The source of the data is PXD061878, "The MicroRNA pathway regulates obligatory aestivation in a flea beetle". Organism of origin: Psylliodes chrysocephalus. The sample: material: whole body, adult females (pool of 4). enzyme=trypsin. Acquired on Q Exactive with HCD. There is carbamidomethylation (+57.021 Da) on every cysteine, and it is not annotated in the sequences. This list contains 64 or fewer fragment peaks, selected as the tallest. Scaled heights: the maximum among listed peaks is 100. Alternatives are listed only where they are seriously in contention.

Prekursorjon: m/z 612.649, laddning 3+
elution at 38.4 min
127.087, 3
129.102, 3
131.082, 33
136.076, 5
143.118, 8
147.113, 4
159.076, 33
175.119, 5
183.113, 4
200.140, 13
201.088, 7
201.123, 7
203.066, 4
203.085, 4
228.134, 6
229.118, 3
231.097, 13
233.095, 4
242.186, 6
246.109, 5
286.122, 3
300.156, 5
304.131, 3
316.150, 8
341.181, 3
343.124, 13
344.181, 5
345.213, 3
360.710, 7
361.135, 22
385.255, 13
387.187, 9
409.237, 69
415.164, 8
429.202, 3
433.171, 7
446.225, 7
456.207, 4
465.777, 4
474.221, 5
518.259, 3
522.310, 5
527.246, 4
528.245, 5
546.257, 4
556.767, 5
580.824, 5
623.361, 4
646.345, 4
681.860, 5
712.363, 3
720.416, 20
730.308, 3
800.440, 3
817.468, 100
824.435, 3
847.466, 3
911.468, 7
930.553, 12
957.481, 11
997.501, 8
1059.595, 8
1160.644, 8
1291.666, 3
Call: SASDIAMTELPPTHPIR 99%
Modified residues: none
Formula: C79H130N22O26S
Calculated monoisotopic mass: 1834.9247 Da
Matched intensity: 77%
Bonds covered: 14 of 16
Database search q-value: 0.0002
Protein: 14-3-3 protein epsilon (PSYICH_LOCUS3145, A0A9P0CH04)
Organism: Psylliodes chrysocephalus
Precursor neutral mass: 1834.925 Da
Fragment annotation:
- 817.468: y7
- 409.237: y7(2+)
- 131.082: a2
- 159.076: b2
- 361.135: b4
- 720.416: y6
- 385.255: y3
- 231.097: int. TE
- 343.124: b4-H2O
- 930.553: y8
- 387.187: int. ASDI
- 1160.644: y10
- 316.150: int. SDI
- 1059.595: y9
- 201.123: int. DI-CO
- 446.225: a5
- 360.710: y6(2+)
- 175.119: y1
- 580.824: y10(2+)
- 681.860: y12(2+)
- 246.109: b3
- 300.156: int. DIA
- 344.181: int. TEL
- 474.221: b5
- 522.310: y4
- 233.095: int. MT
- 456.207: b5-H2O
- 527.246: b6-H2O
- 646.345: y11(2+)
- 465.777: y8(2+)
- 623.361: y5
- 203.085: int. AM
- 203.066: int. SD
- 286.122: int. AMT-H2O
- 304.131: int. AMT
- 229.118: int. DI
- 800.440: y7-NH3